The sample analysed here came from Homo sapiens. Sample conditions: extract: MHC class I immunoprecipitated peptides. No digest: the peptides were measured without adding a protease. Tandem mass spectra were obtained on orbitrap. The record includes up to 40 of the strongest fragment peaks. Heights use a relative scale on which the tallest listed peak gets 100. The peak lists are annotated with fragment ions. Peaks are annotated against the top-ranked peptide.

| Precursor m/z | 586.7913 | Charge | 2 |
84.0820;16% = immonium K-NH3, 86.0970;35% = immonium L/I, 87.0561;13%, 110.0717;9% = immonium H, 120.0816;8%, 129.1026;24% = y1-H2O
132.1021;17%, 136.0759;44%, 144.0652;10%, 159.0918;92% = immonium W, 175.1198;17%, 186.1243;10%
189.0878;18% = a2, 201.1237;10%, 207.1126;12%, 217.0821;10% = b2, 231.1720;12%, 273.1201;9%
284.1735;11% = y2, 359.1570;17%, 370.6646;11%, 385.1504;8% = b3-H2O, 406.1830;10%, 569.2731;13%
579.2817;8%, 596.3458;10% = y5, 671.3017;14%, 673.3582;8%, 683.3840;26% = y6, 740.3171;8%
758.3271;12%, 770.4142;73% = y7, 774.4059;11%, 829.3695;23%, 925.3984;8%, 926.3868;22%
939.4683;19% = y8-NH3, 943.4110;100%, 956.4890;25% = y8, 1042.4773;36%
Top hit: DTWSSIQAHK
How sure: 0.99
Also possible: none found
Modified residues: none; Theoretical neutral mass: 1171.5622 Da; Precursor error: +5.0 ppm; Intensity explained: 45%; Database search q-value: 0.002; Organism: Homo sapiens; Order taken from the database: D1-T2, I6-A8, H9-K10